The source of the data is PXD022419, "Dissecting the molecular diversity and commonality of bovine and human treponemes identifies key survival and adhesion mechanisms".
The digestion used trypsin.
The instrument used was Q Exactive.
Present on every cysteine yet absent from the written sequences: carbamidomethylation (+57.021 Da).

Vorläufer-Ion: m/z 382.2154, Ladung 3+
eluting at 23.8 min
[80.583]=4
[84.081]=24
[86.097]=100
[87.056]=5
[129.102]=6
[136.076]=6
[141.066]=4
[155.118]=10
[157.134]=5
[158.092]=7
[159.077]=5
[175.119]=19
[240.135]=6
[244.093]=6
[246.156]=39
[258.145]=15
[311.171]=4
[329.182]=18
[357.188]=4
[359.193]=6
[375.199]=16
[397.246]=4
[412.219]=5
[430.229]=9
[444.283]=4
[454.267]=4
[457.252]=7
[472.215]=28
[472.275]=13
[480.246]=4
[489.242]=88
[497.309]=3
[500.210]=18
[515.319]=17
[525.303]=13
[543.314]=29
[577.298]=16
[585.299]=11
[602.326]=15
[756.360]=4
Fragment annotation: 175.12 = y1+ +R | 246.16 = y2+ +A | 375.20 = y3+ +E | 489.24 = y4+ +N | 602.33 = y5+ +I | 258.15 = b2+ +KE | 359.19 = b3+ +T | 472.28 = b4+ +I | 543.31 = b5+ +A | 158.09 = y1-NH3+ | 357.19 = y3-H2O+ | 472.22 = y4-NH3+ | 585.30 = y5-NH3+ | 240.14 = b2-H2O+ | 454.27 = b4-H2O+ | 525.30 = b5-H2O+ | 444.28 = a4+ | 515.32 = a5+ | 244.09 = int. NE | 84.08 = immonium K-NH3 | 86.10 = immonium L/I | 87.06 = immonium N
Ranking: {"KETIAINEAR": 0.99}
Precursor mass error: -0.4 ppm; Cleavages seen: 8 of 9; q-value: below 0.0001; From protein: Small ribosomal subunit protein uS2 (rpsB, A0A0B7GX46); Neutral mass: 1143.624 Da; Order taken from the database: K1-E2